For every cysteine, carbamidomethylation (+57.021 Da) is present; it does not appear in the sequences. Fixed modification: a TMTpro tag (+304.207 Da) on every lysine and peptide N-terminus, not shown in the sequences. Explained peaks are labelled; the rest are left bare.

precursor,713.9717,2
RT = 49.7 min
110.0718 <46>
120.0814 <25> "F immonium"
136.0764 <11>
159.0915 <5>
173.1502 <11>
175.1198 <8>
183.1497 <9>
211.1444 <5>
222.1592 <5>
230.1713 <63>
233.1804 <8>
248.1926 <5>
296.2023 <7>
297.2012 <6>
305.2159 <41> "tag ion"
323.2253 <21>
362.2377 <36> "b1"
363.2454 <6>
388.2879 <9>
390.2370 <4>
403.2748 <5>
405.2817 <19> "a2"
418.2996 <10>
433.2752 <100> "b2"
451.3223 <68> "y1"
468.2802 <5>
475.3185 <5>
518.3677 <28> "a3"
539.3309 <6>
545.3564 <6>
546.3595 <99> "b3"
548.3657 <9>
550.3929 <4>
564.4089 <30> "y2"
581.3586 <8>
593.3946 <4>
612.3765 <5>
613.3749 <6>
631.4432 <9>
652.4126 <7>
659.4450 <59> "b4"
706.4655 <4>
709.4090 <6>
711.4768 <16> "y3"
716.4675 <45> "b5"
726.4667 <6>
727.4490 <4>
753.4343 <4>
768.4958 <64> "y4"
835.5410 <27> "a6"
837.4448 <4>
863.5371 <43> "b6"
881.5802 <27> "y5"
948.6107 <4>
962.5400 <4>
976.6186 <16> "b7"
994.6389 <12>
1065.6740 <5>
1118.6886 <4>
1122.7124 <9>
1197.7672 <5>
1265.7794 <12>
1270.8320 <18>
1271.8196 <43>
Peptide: GAIIGFLK
Estimated probability: 99%
Lower-ranked matches: n/a
Modifications: only the fixed ones; Precursor mass error: +5.9 ppm; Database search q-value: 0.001; Taxon: Mus musculus; Order not shown by the fragments: none

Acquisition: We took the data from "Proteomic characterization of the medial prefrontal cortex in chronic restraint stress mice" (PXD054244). Sample species: Mus musculus. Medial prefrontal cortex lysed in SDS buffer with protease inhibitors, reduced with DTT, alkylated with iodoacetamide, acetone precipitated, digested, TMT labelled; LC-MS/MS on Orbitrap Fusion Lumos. Conditions of this sample: material: medial prefrontal cortex. The digest was prepared with trypsin. Analysis was carried out on Orbitrap Fusion Lumos.